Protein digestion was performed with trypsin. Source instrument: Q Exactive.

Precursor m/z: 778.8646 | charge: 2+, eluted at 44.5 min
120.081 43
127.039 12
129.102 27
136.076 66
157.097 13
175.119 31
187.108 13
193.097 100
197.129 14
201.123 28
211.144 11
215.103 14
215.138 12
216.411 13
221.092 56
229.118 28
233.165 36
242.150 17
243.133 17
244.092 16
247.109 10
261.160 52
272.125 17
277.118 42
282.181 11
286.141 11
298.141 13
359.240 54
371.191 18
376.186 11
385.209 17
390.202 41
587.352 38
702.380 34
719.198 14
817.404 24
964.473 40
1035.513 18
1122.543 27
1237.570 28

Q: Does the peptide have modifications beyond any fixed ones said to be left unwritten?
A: No.

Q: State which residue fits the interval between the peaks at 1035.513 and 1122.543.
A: For a gap of 87.030, the match is serine (S), with residue mass 87.032.

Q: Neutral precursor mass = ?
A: With 1.00728 as the proton mass, (m/z − 1.00728) × 2 = 1555.715 Da.

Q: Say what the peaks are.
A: {"y1": 175.119, "y3": 359.240, "y5": 587.352, "y6": 702.380, "y7": 817.404, "y8": 964.473, "y9": 1035.513, "y10": 1122.543, "y11": 1237.570, "b2": 221.092, "a2": 193.097, "int. VD-CO": 187.108, "int. DL-CO": 201.123, "int. VD": 215.103, "int. DL": 229.118, "imm(F)": 120.081, "imm(Y)": 136.076}

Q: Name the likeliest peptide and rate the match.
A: GYVDSAFDDLDAIR
How sure: confident

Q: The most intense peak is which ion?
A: At m/z 193.097: a2, corresponding to the first 2 residues (GY), charge 1+, minus CO.

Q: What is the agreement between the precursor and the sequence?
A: The calculated m/z is 778.8650, so the error is -0.5 ppm.

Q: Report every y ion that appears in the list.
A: y1, y3, y5, y6, y7, y8, y9, y10 and y11.

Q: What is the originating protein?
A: Uncharacterized protein (AA0117_g9829, A0A4Q4N668, Alternaria alternata), residues 128 to 141; number of other genes with the same peptide: 1.